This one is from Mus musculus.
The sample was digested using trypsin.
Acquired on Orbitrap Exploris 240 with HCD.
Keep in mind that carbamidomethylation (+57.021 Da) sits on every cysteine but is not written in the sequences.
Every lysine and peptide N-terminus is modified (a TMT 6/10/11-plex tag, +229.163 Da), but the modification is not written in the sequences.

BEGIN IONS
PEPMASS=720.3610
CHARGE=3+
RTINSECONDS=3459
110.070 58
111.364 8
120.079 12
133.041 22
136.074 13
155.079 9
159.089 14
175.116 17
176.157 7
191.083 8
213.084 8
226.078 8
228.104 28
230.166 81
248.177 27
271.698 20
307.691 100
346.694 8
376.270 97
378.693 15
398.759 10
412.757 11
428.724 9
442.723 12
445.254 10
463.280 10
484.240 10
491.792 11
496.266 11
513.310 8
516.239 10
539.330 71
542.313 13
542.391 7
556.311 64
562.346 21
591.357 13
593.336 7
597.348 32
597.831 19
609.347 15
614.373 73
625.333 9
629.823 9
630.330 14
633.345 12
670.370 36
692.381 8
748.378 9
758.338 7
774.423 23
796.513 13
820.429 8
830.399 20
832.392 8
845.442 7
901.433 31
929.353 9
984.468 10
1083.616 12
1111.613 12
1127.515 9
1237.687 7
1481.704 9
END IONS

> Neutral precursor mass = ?
Neutral mass: 2158.061 Da; formula: (m/z − 1.00728) × 3.

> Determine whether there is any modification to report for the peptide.
Yes. On the peptide: oxidation on M9.

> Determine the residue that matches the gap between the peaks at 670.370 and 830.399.
Gap of 160.029 observed, consistent with residue mass 160.031 for cysteine (C) with carbamidomethylation.

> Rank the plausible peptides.
RLDPLTGEM[+15.9949]ACMYK 0.99

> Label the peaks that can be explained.
376.270 is y1 +K, 539.330 is y2 +Y, 670.370 is y3 +M, 830.399 is y4 +C, 901.433 is y5 +A, 614.373 is b3 +RLD, 307.691 is b3++, 412.757 is b5++ +PL, 463.280 is b6++ +T, 491.792 is b7++ +G, 1111.613 is b8 +E, 556.311 is b8++, 629.823 is b9++ +M[+15.9949], 984.468 is y6-CH4SO, 1481.704 is y11-CH4SO, 597.348 is b3-NH3, 1083.616 is a8, 213.084 is int. DP, 133.041 is imm C(cam), 136.074 is imm Y, 230.166 is cleaved tag

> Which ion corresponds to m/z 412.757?
m/z 412.757 is identified as b5++, representing the first 5 residues (RLDPL), charge 2+.

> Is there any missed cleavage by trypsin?
Yes, 1: after R1.

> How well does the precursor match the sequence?
The theoretical m/z is 720.3736, which gives an error of -17.5 ppm.